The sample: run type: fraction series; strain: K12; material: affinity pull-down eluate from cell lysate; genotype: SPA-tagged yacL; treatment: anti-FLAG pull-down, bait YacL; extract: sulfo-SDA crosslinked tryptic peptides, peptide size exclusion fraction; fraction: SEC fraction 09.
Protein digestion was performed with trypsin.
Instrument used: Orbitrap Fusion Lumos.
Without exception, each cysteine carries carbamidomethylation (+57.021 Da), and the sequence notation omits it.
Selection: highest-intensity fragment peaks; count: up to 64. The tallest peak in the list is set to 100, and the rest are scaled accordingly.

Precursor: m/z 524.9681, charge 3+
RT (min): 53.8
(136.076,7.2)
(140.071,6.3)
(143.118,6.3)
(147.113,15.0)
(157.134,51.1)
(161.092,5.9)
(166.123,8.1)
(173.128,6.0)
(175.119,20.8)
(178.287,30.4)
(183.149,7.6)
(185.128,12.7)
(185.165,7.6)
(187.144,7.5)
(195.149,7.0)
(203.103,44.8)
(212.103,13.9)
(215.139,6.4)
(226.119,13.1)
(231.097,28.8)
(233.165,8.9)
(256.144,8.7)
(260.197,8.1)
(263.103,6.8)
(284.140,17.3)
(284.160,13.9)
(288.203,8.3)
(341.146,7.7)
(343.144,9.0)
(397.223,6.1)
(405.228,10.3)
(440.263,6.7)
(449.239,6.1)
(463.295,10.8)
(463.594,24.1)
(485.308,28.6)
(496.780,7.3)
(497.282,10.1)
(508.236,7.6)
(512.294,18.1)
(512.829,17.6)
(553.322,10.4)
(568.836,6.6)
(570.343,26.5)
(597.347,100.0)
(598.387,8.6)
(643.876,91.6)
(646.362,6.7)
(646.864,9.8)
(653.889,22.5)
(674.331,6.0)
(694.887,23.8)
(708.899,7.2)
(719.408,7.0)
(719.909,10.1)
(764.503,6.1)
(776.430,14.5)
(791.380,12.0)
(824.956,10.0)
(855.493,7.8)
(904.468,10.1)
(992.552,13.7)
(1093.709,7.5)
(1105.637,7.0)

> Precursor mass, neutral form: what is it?
M = (m/z − 1.00728) × 3 = 1571.882 Da.

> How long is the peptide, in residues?
It has 13 residues.

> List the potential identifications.
ALPWLHEQLPQLK
Conf.: confident, 99%

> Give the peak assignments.
y1 147.113, y2 260.197, y4 485.308, y5 598.387, y7 855.493, y8 992.552, y8(2+) 496.780, y9 1105.637, y9(2+) 553.322, y10(2+) 646.362, y11(2+) 694.887, y11(3+) 463.594, b2 185.128, a2 157.134, int LPW 397.223, int PWLHEQ 791.380, y10(2+) iso1 646.864